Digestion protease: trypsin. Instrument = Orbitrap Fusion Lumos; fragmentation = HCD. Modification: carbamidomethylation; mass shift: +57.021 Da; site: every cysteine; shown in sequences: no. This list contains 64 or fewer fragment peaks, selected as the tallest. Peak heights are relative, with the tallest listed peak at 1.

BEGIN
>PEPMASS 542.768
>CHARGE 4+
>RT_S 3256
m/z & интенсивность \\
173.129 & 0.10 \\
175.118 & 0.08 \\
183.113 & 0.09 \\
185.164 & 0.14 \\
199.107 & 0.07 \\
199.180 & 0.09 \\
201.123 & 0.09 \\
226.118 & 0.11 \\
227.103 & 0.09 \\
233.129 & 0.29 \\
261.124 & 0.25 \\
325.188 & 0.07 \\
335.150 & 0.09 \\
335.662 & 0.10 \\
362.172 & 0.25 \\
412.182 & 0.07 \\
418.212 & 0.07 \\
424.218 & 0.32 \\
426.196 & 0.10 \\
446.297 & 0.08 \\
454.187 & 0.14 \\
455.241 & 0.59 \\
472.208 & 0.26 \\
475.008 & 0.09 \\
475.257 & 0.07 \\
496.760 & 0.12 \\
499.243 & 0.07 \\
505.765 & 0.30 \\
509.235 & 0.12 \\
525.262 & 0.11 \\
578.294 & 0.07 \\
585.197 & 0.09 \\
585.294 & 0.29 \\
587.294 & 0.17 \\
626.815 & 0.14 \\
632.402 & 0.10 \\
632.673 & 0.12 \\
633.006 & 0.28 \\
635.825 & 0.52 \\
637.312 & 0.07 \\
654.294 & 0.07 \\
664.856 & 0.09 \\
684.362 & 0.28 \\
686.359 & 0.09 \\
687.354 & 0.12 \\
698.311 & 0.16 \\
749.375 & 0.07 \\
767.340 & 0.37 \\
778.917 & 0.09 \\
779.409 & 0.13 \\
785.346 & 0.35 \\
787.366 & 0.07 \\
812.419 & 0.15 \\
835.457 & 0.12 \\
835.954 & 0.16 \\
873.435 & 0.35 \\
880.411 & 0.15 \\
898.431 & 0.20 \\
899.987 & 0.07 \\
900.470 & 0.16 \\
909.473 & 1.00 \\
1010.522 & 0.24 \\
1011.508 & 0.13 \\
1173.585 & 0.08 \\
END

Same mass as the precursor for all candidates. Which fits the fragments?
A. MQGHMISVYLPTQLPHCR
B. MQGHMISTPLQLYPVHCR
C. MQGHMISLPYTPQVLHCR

Choice C (MQGHMISLPYTPQVLHCR). Matched b and y ions per candidate: 6 for A, 6 for B and 18 for C.

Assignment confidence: confident
Matched peaks:
| m/z | ion |
|---|---|
| 173.129 | int(IS-CO) |
| 175.118 | y1 |
| 183.113 | int(IS-H2O) |
| 199.107 | int(TP) |
| 201.123 | int(IS) |
| 226.118 | int(PQ) |
| 233.129 | int(PY-CO) |
| 261.124 | int(PY) |
| 325.188 | int(PQV) |
| 335.150 | y2 |
| 362.172 | int(PYT) |
| 424.218 | y10(3+) |
| 426.196 | a4 |
| 454.187 | b4 |
| 455.241 | y7(2+) |
| 472.208 | y3 |
| 475.257 | int(LPYT) |
| 496.760 | y8-H2O(2+) |
| 505.765 | y8(2+) |
| 578.294 | y9-H2O(2+) |
| 585.294 | y4 |
| 587.294 | y9(2+) |
| 626.815 | y10-H2O(2+) |
| 635.825 | y10(2+) |
| 684.362 | y5 |
| 698.311 | b6 |
| 767.340 | b7-H2O |
| 785.346 | b7 |
| 812.419 | y6 |
| 880.411 | b8-H2O |
| 898.431 | b8 |
| 909.473 | y7 |
| 1010.522 | y8 |
| 1173.585 | y9 |